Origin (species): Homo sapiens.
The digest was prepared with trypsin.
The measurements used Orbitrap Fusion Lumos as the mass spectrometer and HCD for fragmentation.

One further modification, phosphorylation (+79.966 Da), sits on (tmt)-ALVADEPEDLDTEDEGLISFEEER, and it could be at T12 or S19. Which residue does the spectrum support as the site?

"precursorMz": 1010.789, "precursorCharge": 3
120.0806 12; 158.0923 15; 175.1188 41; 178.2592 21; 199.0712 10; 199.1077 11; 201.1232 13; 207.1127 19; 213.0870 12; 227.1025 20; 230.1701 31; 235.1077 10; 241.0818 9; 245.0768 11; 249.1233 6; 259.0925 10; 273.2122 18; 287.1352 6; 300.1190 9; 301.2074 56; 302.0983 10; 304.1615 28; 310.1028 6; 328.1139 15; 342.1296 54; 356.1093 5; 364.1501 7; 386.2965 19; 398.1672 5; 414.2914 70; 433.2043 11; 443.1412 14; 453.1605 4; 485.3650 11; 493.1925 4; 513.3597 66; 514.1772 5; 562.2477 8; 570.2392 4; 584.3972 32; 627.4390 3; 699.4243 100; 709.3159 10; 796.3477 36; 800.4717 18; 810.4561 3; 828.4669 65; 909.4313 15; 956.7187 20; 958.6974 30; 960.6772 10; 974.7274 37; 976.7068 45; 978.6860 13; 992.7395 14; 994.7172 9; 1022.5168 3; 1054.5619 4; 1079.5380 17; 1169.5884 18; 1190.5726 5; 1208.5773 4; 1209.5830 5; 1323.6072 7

Modification at T12 explains y6 at 796.3477, y7 at 909.4313 and y9 at 1079.5380; modification at S19 does not. Localized to T12: (tmt)-ALVADEPEDLDT(ph)EDEGLISFEEER.

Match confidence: confident
Assignments:
120.0806  imm. F
158.0923  y1-NH3
175.1188  y1
199.1077  internal EP-CO
201.1232  internal IS
207.1127  internal SF-CO
227.1025  internal EP
230.1701  cleaved tag
235.1077  internal SF
241.0818  internal EE-H2O
245.0768  internal DE
259.0925  internal EE
273.2122  a1
287.1352  y2-NH3
301.2074  b1
302.0983  internal DEG
304.1615  y2
342.1296  internal DEP
364.1501  internal SFE
386.2965  a2
414.2914  b2
433.2043  y3
485.3650  a3
493.1925  internal SFEE
513.3597  b3
562.2477  y4
570.2392  internal PEDLD
584.3972  b4
699.4243  b5
709.3159  y5
796.3477  y6
800.4717  a6
810.4561  b6-H2O
828.4669  b6
909.4313  y7
1022.5168  y8
1054.5619  b8
1079.5380  y9
1169.5884  b9
1190.5726  y10-H2O
1208.5773  y10
1209.5830  y10 M+1
1323.6072  y11